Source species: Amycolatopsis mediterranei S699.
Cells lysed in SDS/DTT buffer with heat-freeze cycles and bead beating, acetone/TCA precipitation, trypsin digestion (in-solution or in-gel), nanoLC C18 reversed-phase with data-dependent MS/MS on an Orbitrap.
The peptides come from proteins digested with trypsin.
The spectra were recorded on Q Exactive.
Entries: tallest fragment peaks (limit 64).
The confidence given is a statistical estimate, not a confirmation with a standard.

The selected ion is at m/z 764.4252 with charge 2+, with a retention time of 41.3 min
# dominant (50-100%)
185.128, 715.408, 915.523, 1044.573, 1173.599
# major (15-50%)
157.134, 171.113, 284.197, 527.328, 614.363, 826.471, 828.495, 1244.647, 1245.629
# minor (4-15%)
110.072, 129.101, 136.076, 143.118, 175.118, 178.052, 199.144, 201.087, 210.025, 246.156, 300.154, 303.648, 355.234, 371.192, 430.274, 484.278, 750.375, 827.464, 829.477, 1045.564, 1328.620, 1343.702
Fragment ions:
int. VA-CO	143.118
a2	157.134
int. VA	171.113
y1	175.118
b2	185.128
int. AE	201.087
y2	246.156
b3	284.197
int. VAE	300.154
b4	355.234
y4	430.274
b5	484.278
y5	527.328
y6	614.363
y7	715.408
y8	828.495
y9	915.523
y10	1044.573
y11	1173.599
y12	1244.647
y13	1343.702
Interpretation: AIVAEESLTSPALAR [firm]
Modifications: none | Formula: C66H114N18O23 | Theoretical neutral mass: 1526.8304 Da | Cleavages seen: 12 of 14